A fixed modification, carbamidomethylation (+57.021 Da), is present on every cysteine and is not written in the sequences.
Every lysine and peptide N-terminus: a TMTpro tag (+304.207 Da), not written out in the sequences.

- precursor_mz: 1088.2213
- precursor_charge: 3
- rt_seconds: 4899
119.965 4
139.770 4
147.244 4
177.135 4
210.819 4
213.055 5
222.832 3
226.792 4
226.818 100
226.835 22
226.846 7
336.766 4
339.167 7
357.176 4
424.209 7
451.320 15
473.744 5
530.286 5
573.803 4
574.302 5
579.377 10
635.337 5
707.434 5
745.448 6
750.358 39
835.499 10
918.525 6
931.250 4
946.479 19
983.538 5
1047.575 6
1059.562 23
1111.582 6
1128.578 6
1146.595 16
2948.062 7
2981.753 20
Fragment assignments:
y1 451.320
y2 579.377
y3 707.434
y4 835.499
y6 1111.582
b3 635.337
b4 750.358
b6 946.479
b7 1059.562
b8 1146.595
y6-CH4SO 1047.575
b8-H2O 1128.578
NIE-H2O internal 339.167
NIE internal 357.176
Sequence: SENDPVLSPTASFFAGNIEM[+15.9949]QQQK [90%]
Mods: oxidation on M20
Calculated mass: 3261.6473 Da
Bond coverage: 10 of 23
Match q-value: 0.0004
From protein: Putative serine/threonine protein phosphatase (Bd2641, Q6MJX5)
Observed mass: 3261.642 Da
Order taken from the database: S1-N3, P5-V6, P9-I18, E19-M20

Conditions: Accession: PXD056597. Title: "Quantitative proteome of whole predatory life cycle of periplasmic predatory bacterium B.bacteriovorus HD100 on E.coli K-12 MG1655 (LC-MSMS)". Biological source: Bdellovibrio bacteriovorus HD100. Sample conditions: strain: HD100 and K-12 MG1655; material: cell pellet; genotype: wild type; medium: Ca/HEPES buffer. Protease used: trypsin. Acquisition was done on Orbitrap Fusion Lumos.